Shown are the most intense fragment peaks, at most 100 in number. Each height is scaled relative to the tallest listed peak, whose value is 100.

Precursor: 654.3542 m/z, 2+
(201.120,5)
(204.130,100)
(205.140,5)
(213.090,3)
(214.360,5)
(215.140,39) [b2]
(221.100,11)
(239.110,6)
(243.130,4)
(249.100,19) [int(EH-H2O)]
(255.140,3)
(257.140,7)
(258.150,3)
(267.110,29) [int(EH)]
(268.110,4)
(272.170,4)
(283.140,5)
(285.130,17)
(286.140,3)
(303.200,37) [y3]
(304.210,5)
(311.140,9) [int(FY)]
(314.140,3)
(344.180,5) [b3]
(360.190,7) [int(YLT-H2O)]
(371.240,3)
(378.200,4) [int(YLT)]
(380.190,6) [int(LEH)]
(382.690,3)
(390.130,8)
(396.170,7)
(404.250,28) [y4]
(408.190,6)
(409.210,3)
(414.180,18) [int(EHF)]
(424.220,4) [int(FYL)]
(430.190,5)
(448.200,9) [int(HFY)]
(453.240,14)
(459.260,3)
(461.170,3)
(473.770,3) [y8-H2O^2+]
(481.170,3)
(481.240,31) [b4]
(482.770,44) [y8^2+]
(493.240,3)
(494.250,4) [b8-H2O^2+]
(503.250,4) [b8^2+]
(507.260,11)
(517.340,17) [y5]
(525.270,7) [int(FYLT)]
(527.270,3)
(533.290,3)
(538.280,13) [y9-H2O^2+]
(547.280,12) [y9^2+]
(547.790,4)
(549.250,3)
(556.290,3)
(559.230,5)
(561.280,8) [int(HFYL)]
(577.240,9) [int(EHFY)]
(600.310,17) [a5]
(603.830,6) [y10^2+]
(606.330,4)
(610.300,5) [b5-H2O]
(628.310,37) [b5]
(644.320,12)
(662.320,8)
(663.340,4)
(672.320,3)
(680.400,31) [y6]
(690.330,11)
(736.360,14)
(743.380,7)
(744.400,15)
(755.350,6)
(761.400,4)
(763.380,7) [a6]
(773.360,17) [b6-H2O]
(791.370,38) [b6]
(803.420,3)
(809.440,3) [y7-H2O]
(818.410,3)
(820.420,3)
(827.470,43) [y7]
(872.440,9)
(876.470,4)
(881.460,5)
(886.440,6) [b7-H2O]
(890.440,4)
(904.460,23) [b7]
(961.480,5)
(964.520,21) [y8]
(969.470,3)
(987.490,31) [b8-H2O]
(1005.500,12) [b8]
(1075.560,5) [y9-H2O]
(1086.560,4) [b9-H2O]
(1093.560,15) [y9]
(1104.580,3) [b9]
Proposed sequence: TLEHFYLTVGK
Estimated confidence: confident
Modified residues: none; Theoretical neutral mass: 1306.6921 Da; Backbone bonds with an ion: 9 of 10; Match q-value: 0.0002; Species: Rattus norvegicus; Observed mass: 1306.694 Da; Specificity: one end was not made by the enzyme

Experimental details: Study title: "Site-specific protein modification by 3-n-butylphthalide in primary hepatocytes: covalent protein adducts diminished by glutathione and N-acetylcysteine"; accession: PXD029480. Organism: Rattus norvegicus. The peptides result from digestion with trypsin. Data were collected on Q Exactive HF-X.